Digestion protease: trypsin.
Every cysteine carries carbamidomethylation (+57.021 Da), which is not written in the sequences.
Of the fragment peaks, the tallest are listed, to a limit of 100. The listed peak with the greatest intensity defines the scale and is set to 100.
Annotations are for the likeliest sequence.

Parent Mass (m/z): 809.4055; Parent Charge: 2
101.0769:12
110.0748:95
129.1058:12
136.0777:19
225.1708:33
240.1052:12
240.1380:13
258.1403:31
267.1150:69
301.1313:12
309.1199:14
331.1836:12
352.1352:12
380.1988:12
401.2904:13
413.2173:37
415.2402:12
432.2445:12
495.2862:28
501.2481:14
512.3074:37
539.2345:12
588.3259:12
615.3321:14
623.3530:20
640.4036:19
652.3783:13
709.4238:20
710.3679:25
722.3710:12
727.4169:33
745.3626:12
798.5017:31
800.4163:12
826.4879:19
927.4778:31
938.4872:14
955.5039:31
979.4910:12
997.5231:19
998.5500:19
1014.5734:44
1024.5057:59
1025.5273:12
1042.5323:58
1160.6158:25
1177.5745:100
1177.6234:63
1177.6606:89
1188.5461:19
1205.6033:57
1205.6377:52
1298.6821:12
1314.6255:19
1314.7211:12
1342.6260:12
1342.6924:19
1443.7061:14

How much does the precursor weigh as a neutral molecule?
From (m/z − 1.00728) × 2 we get 1616.796 Da.

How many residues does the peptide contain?
Residue count: 13.

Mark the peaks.
* 413.2173 = y3
* 727.4169 = b6
* 826.4879 = b7
* 955.5039 = b8
* 1042.5323 = b9
* 1205.6033 = b10
* 1342.6924 = b11
* 258.1403 = y2-H2O
* 1443.7061 = y12-H2O
* 722.3710 = y12-H2O(2+)
* 495.2862 = b4-NH3
* 623.3530 = b5-NH3
* 938.4872 = b8-NH3
* 1025.5273 = b9-NH3
* 1177.6234 = a10
* 800.4163 = precursor-H2O(2+)
* 110.0748 = imm H
* 136.0777 = imm Y

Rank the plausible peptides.
RLLEQSVESYHEK
Chance of being right: 95%
Could also be: -

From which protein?
Fructose-bisphosphatase class I (EC518_10350, A0A438WSJ5, Helicobacter pylori), residues 72 to 84; number of other genes with the same peptide: 1.

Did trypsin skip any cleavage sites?
Yes, 1; the enzyme did not cut after R1.

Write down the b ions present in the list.
b6, b7, b8, b9, b10 and b11.